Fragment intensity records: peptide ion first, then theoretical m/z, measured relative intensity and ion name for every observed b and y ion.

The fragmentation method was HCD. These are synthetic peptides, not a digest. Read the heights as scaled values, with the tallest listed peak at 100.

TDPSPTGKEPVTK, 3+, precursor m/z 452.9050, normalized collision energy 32
147.113/18 "y1"; 217.082/41 "b2";
222.644/3 "y4++"; 248.160/16 "y2";
444.282/19 "y4"; 478.774/100 "y9++";
522.290/39 "y10++"; 570.817/51 "y11++";
573.324/6 "y5"; 628.330/5 "y12++";
758.441/16 "y7"; 859.488/10 "y8";
956.541/28 "y9"; 1043.573/8 "y10"

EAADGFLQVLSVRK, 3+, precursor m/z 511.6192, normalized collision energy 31
147.113/15 "y1"; 201.087/12 "b2";
245.161/3 "y4++"; 301.703/5 "y5++";
303.214/8 "y2"; 351.237/5 "y6++";
402.282/7 "y3"; 415.266/15 "y7++";
471.808/52 "y8++"; 489.314/40 "y4";
545.343/18 "y9++"; 573.853/100 "y10++";
591.241/2 "b6"; 602.398/55 "y5";
631.367/83 "y11++"; 666.885/49 "y12++";
701.467/50 "y6"; 829.525/36 "y7";
942.609/14 "y8"

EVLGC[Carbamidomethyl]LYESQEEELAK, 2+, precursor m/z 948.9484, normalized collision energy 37
147.113/24 "y1"; 218.150/41 "y2";
229.118/100 "b2"; 331.234/34 "y3";
342.202/14 "b3"; 460.277/33 "y4";
559.254/4 "b5"; 589.319/36 "y5";
718.362/23 "y6"; 846.420/9 "y7";
933.452/41 "y8"; 1062.495/28 "y9";
1225.558/36 "y10"; 1555.694/4 "y13"

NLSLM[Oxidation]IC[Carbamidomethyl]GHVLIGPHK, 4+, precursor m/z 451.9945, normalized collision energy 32
147.113/58 "y1"; 191.116/52 "y3++";
228.134/44 "b2"; 284.172/41 "y2";
381.224/22 "y3"; 382.245/14 "y7++";
438.246/100 "y4"; 479.285/24 "y9++";
551.330/51 "y5"; 559.300/73 "y10++";
615.842/43 "y11++"; 664.414/59 "y6";
689.360/40 "y12++"; 763.482/41 "y7";
957.563/28 "y9"; 1117.594/18 "y10"

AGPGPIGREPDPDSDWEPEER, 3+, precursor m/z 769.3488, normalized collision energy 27
129.066/4 "b2"; 175.119/10 "y1";
226.119/9 "b3"; 265.632/4 "y4++";
283.140/32 "b4"; 304.162/15 "y2";
423.193/6 "y6++"; 493.277/8 "b6";
524.265/11 "b11++"; 530.257/79 "y4";
630.262/62 "y10++"; 659.299/36 "y5";
731.334/16 "b15++"; 736.302/7 "y12++";
824.374/7 "b16++"; 835.442/7 "b9";
845.379/34 "y6"; 878.874/6 "y14++";
907.385/47 "y15++"; 960.406/10 "y7";
963.927/10 "y16++"; 1012.453/100 "y17++";
1040.964/63 "y18++"; 1089.490/12 "y19++";
1162.465/6 "y9"; 1259.517/50 "y10"

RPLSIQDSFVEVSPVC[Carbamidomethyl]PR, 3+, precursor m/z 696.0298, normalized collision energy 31
175.119/2 "y1"; 254.161/4 "b2";
272.172/10 "y2"; 314.665/25 "y5++";
348.214/2 "b6++"; 358.181/7 "y6++";
367.245/2 "b3"; 405.727/5 "b7++";
432.202/10 "y3"; 449.243/11 "b8++";
522.777/13 "b9++"; 531.271/9 "y4";
567.361/8 "b5"; 572.311/13 "b10++";
628.324/100 "y5"; 636.833/13 "b11++";
695.420/8 "b6"; 715.356/87 "y6";
810.447/14 "b7"; 814.424/46 "y7";
897.479/28 "b8"; 943.467/40 "y8";
1042.535/17 "y9"; 1044.547/54 "b9";
1143.616/16 "b10"; 1189.603/2 "y10";
1272.658/21 "b11"

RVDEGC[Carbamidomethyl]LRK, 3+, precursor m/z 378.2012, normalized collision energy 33
147.113/25 "y1"; 208.653/5 "y3++";
256.177/21 "b2"; 288.668/9 "y4++";
303.214/15 "y2"; 317.179/10 "y5++";
371.204/100 "b3"; 416.298/31 "y3";
500.246/26 "b4"; 557.268/20 "b5";
576.329/24 "y4"; 633.350/22 "y5"

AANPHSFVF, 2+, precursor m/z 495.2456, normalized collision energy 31
143.081/27 "b2"; 166.086/100 "y1";
257.124/15 "b3"; 636.314/20 "y5";
725.337/31 "b7"; 824.405/21 "b8";
847.410/16 "y7"

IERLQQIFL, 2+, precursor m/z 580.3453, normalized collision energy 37
132.102/9 "y1"; 243.134/3 "b2";
279.170/26 "y2"; 320.692/8 "b5++";
384.722/9 "b6++"; 399.235/8 "b3";
512.319/6 "b4"; 523.803/8 "y8++";
640.378/42 "b5"; 768.436/100 "b6";
881.520/28 "b7"; 1028.589/5 "b8";
1046.599/2 "y8"